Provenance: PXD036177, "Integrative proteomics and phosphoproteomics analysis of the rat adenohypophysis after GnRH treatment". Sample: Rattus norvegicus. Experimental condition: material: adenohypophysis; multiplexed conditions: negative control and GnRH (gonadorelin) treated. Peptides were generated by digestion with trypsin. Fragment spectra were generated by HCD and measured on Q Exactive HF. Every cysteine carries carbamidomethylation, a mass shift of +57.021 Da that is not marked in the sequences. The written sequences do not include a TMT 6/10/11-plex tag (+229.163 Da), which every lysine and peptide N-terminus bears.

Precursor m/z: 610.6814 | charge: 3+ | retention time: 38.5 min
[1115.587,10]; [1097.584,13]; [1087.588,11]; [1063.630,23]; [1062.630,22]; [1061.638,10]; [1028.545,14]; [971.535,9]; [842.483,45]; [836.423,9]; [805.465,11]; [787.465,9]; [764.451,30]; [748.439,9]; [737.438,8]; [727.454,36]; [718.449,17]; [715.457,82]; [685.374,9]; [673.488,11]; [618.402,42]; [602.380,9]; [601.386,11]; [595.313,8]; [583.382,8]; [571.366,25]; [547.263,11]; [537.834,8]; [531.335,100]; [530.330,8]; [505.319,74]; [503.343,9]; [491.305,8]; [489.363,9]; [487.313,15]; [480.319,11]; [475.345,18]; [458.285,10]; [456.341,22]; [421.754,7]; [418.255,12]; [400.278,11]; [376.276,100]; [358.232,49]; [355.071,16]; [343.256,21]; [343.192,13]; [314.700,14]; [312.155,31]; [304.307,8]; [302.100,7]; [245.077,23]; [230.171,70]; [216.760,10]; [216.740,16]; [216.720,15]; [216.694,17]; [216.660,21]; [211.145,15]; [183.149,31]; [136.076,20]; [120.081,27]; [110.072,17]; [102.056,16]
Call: STLPVDEGSPLEK
Posterior probability: 99%
Mass error: +2.0 ppm | Matched intensity: 58% | Bonds covered: 10 of 12 | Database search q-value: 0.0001 | Organism: Rattus norvegicus | Neutral mass: 1829.022 Da | Stretches of unproven order: S1-T2, P4-V5
Matched peaks: 102.056 imm. E, 183.149 LP-CO internal, 211.145 LP internal, 230.171 cleaved tag, 245.077 DE internal, 302.100 DEG internal, 312.155 PVD internal, 358.232 y4^2+, 376.276 y1, 418.255 b2, 487.313 y2-H2O, 503.343 a3, 505.319 y2, 531.335 b3, 618.402 y3, 715.457 y4, 727.454 b5, 842.483 b6, 971.535 b7, 1028.545 b8, 1087.588 a9, 1115.587 b9